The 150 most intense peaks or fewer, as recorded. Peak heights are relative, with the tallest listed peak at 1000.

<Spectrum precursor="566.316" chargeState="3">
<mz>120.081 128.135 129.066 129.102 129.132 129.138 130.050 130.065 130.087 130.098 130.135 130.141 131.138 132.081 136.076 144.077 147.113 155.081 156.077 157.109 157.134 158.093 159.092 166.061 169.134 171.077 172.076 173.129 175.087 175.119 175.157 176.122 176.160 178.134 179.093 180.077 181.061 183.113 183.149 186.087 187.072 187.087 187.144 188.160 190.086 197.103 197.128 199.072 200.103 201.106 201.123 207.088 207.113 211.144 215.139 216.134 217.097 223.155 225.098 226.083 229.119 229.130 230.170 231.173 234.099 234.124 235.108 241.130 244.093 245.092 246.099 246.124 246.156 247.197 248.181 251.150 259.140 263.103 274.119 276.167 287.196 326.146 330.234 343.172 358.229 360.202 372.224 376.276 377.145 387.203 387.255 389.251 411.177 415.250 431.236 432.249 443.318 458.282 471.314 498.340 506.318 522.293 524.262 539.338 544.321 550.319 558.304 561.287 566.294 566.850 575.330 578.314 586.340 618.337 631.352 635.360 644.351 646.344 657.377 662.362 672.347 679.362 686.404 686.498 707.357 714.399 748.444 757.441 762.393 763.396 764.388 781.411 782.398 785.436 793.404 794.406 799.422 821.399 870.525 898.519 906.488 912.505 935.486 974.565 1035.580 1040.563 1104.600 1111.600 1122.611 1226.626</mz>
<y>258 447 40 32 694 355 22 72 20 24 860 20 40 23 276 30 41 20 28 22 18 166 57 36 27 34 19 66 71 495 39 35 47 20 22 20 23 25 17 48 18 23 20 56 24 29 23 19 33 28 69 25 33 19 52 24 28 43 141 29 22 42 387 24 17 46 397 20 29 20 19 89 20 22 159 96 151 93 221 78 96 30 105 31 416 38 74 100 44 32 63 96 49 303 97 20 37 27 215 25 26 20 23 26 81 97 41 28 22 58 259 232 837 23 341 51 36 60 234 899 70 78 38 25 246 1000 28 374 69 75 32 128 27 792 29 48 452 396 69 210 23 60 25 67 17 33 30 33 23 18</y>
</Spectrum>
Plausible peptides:
  [+229.1629]-QLDAGALHSWLTR (0.99)
Calculated monoisotopic mass: 1695.9259 Da
Share of listed intensity explained: 67%
Backbone bonds with an ion: 12 of 12
Measured neutral mass: 1695.926 Da
Annotated peaks:
| m/z | ion |
|---|---|
| 128.135 | reporter ion |
| 129.066 | int. AG |
| 129.132 | reporter ion |
| 129.138 | reporter ion |
| 130.135 | reporter ion |
| 130.141 | reporter ion |
| 131.138 | reporter ion |
| 157.109 | y(1)-H2O |
| 158.093 | y(1)-NH3 |
| 159.092 | imm(W) |
| 175.119 | y(1) |
| 176.122 | y(1) 13C |
| 187.072 | int. DA |
| 187.144 | int. LT-CO |
| 197.103 | int. HS-CO |
| 197.128 | int. LT-H2O |
| 200.103 | int. AGA |
| 201.123 | int. LD-CO |
| 207.088 | int. HS-H2O |
| 215.139 | int. LT |
| 223.155 | int. LH-CO |
| 225.098 | int. HS |
| 229.119 | int. LD |
| 230.170 | tag ion |
| 231.173 | tag ion 13C |
| 244.093 | int. DAG |
| 246.124 | int. SW-CO |
| 251.150 | int. LH |
| 259.140 | y(2)-NH3 |
| 274.119 | int. SW |
| 276.167 | y(2) |
| 330.234 | a(1) |
| 358.229 | b(1) |
| 372.224 | y(3)-NH3 |
| 387.203 | int. SWL |
| 389.251 | y(3) |
| 411.177 | int. HSW |
| 443.318 | a(2) |
| 471.314 | b(2) |
| 524.262 | int. LHSW |
| 558.304 | y(4)-NH3 |
| 575.330 | y(4) |
| 586.340 | b(3) |
| 644.351 | y(5)-H2O |
| 657.377 | b(4) |
| 662.362 | y(5) |
| 686.404 | a(5) |
| 714.399 | b(5) |
| 757.441 | a(6) |
| 781.411 | y(6)-H2O |
| 782.398 | y(6)-NH3 |
| 785.436 | b(6) |
| 799.422 | y(6) |
| 870.525 | a(7) |
| 898.519 | b(7) |
| 912.505 | y(7) |
| 1035.580 | b(8) |
| 1040.563 | y(9) |
| 1104.600 | b(9)-H2O |
| 1111.600 | y(10) |
| 1122.611 | b(9) |
| 1226.626 | y(11) |

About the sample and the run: Conditions of this sample: organism: Eulimnogammarus verrucosus; material: whole body; mixed conditions: heat shock (24.6 °C, 24 h), control 6 °C before and after exposition, pooled reference. The digesting enzyme was trypsin. The peptides were measured on Q Exactive. Processing: isotope clusters collapsed and converted to charge 1; other peaks left as measured.